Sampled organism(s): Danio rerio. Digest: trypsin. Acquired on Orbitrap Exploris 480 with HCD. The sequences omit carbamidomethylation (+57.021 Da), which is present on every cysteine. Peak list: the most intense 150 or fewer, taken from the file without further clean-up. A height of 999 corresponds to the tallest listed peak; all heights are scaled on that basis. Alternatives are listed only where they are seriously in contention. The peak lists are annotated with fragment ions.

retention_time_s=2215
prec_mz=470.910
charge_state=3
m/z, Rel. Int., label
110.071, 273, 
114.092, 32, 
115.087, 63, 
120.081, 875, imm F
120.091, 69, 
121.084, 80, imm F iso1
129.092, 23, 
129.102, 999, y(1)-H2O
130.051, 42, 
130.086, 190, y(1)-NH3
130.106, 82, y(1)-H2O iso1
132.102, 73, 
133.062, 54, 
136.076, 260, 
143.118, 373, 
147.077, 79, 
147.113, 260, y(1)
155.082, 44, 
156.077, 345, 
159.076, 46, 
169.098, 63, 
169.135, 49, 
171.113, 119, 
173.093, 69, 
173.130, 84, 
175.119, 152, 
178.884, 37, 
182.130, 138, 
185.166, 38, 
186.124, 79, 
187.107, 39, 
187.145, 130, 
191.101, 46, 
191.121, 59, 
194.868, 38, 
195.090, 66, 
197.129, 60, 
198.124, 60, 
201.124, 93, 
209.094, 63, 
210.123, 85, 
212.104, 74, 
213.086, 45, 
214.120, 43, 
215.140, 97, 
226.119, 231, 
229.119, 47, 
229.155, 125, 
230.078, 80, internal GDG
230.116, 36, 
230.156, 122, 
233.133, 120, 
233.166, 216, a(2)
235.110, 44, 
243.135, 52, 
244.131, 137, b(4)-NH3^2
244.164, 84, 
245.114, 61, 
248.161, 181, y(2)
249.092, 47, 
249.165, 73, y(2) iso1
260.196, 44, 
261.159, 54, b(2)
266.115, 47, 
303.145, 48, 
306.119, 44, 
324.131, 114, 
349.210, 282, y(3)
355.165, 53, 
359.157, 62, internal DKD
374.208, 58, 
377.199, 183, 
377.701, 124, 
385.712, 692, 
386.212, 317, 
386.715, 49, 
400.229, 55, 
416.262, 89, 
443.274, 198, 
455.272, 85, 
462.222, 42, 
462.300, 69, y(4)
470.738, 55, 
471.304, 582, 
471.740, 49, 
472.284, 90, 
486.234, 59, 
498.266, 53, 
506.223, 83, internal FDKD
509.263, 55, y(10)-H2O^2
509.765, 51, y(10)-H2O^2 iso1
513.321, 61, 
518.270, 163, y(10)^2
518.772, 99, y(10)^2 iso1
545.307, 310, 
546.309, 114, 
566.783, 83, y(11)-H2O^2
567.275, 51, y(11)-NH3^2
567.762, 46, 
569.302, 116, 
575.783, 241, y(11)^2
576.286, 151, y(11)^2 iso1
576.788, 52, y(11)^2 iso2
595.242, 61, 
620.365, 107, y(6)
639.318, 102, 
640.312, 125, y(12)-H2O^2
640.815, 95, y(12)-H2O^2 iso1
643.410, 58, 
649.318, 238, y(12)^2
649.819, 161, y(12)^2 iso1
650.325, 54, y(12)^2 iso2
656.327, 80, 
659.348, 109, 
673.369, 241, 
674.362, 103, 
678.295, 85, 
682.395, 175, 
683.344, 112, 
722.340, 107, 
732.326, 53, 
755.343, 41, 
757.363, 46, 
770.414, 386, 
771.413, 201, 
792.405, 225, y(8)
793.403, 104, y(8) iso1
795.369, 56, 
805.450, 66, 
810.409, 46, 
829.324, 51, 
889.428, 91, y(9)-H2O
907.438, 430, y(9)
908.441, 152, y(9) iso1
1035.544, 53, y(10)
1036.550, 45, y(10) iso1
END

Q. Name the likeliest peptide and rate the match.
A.
* LFDKDGDGTITTK, probability 99%

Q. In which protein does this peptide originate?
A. Calmodulin (calm1a, Q6PI52), residues 19 to 31.

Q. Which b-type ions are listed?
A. b2.